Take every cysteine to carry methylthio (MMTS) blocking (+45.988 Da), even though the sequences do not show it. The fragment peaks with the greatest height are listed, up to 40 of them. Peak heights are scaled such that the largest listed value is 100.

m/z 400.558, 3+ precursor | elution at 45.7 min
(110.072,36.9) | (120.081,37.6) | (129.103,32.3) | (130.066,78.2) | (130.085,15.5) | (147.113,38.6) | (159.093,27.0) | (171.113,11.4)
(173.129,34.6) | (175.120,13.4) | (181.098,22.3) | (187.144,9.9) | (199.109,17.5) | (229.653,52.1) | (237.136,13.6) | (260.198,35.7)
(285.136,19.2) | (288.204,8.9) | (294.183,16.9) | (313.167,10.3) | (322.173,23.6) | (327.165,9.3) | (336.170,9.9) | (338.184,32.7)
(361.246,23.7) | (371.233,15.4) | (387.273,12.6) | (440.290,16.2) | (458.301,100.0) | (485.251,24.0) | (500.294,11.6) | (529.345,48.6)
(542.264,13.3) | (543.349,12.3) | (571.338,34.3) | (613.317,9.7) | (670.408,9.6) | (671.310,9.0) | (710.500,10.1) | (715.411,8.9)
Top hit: TVHFWAPTLK [high]
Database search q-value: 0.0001 | Observed mass: 1198.652 Da | Residues the ladder does not order: T1-H3
Assigned peaks: 110.072 immonium H; 120.081 immonium F; 129.103 y1-H2O+; 130.085 y1-NH3+; 147.113 y1+; 159.093 immonium W; 171.113 int(PT-CO); 173.129 a2+; 181.098 int(PT-H2O); 199.109 int(PT); 229.653 y4++; 237.136 int(VH); 260.198 y2+; 285.136 int(HF); 327.165 b5-H2O++; 336.170 b5++; 338.184 b3+; 361.246 y3+; 440.290 y4-H2O+; 458.301 y4+; 485.251 b4+; 715.411 y6+

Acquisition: This one is from Saccharomyces cerevisiae. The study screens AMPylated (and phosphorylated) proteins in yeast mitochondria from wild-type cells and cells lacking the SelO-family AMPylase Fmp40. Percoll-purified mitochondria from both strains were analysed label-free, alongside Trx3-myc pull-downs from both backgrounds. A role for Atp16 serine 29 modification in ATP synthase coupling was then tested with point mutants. Percoll-gradient purified mitochondria from YPGlyA-grown cells, guanidine lysis, acetone precipitation, tryptic digestion; Evosep One with Orbitrap Exploris 480, DDA positive mode; searches include phosphoadenosine (HKSTY) and phosphorylation variable modifications. Conditions of this sample: material: mitochondria; method: Orbitrap Exploris 480, DDA positive mode. Enzyme: trypsin.